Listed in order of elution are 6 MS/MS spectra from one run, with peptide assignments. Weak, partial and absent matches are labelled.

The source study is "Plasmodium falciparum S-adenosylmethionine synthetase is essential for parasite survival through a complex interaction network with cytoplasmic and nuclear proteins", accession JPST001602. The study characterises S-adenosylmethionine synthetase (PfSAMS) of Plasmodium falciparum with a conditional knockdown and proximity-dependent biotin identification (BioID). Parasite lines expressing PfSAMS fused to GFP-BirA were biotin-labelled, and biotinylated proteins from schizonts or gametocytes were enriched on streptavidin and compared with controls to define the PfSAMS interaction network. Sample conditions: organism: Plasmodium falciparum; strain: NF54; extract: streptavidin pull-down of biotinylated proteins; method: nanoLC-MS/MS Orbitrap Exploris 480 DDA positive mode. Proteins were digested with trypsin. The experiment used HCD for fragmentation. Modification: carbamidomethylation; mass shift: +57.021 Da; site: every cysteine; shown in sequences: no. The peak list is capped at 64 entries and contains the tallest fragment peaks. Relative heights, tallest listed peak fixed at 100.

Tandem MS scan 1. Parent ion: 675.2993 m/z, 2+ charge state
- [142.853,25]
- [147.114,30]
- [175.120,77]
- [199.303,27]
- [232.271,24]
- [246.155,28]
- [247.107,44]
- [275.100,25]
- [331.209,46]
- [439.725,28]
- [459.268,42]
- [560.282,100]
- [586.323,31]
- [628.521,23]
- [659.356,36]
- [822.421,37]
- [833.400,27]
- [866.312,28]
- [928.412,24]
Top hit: [Gln->pyro-Glu]-QYQNDQMQGVR - 75%; or none of these - 25%
Neutral mass: 1348.584 Da
Interpreted peaks: 175.120 y1; 247.107 a2; 275.100 b2; 331.209 y3; 459.268 y4; 833.400 y7

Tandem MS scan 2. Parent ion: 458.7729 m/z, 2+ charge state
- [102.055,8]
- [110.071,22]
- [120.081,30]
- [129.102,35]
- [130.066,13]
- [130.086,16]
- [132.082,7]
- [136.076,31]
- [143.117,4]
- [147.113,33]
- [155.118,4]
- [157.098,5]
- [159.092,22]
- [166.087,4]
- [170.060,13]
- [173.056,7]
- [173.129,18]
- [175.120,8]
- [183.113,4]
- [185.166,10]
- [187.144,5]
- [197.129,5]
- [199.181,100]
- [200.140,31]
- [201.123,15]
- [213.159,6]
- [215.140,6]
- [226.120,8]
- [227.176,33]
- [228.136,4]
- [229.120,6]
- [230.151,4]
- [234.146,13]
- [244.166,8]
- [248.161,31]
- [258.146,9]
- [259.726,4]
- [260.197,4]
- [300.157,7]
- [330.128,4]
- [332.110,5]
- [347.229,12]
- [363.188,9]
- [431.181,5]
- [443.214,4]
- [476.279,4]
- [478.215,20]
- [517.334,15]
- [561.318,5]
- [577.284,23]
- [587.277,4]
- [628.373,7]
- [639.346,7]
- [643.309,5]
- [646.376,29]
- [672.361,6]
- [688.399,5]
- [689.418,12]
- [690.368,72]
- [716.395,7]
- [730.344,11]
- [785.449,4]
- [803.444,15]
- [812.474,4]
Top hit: LLEATELK - 65%; or LIETELAK - 15%; or none of these - 20%
The fragments do not clearly separate these candidates.
Neutral mass: 915.531 Da
Interpreted peaks (top candidate): 102.055 immonium E; 129.102 y1-H2O; 130.086 y1-NH3; 147.113 y1; 199.181 a2; 227.176 b2; 260.197 y2; 561.318 y5; 639.346 b6-H2O; 672.361 y6-H2O; 690.368 y6; 785.449 y7-H2O; 803.444 y7

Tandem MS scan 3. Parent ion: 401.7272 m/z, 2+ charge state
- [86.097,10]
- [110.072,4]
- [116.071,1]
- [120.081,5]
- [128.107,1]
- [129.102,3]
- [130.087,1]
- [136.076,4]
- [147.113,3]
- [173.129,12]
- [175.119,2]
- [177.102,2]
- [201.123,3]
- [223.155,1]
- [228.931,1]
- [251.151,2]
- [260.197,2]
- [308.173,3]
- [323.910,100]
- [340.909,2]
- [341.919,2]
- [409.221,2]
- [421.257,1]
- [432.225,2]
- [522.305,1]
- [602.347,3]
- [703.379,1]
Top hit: no reliable match
Neutral mass: 801.440 Da

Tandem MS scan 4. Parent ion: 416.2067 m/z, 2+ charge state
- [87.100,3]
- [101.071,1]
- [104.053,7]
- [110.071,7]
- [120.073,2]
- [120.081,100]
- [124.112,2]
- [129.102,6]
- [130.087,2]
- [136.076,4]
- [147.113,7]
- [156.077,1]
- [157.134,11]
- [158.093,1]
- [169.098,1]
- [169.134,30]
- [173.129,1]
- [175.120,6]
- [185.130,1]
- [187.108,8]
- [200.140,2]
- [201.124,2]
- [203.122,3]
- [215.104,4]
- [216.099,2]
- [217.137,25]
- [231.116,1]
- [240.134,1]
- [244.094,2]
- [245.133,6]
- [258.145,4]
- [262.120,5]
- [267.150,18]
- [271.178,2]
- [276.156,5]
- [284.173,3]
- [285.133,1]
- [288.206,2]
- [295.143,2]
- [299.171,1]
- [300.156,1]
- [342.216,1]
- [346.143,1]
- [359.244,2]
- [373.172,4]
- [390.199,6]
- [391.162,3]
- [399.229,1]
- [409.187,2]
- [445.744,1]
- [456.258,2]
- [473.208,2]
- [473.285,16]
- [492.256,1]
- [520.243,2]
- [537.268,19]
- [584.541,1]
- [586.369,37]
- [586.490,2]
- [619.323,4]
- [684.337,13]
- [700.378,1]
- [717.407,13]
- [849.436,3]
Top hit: no reliable match
Neutral mass: 830.399 Da

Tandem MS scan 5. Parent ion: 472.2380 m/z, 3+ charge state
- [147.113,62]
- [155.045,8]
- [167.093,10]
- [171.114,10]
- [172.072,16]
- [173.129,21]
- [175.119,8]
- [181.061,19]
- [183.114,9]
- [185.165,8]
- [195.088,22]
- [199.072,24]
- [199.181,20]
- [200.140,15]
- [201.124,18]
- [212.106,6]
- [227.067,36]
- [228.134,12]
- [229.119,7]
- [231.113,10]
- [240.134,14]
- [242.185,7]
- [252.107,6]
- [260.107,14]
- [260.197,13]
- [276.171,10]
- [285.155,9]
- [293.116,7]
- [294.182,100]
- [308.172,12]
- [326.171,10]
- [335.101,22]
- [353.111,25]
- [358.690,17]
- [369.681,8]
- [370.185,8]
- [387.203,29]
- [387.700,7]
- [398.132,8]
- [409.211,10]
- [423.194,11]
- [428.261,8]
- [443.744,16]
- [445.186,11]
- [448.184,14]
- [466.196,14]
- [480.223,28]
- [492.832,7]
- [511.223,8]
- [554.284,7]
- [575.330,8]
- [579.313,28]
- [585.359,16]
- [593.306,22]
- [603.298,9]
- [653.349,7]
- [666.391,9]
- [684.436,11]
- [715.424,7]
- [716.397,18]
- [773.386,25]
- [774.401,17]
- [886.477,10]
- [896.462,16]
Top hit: LNDDAIFNDHIK - 55%; or none of these - 45%
Neutral mass: 1413.692 Da
Interpreted peaks: 147.113 y1; 200.140 a2; 228.134 b2; 242.185 y2-H2O; 260.197 y2; 387.203 y6^2; 443.744 y7^2; 773.386 y6; 886.477 y7

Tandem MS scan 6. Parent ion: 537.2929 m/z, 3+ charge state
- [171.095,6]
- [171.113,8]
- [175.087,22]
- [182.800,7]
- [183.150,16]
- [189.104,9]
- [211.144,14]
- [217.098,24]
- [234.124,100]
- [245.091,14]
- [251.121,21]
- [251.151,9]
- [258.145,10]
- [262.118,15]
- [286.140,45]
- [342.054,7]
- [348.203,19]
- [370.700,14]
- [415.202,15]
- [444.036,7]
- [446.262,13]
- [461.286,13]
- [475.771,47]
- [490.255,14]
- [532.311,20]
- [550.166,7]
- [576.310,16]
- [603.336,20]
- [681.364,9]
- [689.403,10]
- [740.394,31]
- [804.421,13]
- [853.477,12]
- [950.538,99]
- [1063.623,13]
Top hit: NFDGILPIHIDIDK - 99%
Mods: none | Molecular formula: C74H116N18O22 | Bond coverage: 7 of 13 | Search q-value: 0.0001 | Neutral mass: 1608.857 Da
Interpreted peaks: 171.113 int. GI; 183.150 int. LP-CO; 211.144 int. LP; 234.124 a2; 245.091 b2-NH3; 251.151 int. IH; 262.118 b2; 286.140 int. DGI; 348.203 int. PIH; 370.700 y6^2; 461.286 int. LPIH; 475.771 y8^2; 490.255 y4; 532.311 y9^2; 603.336 y5; 689.403 int. PIHIDI; 740.394 y6; 853.477 y7; 950.538 y8; 1063.623 y9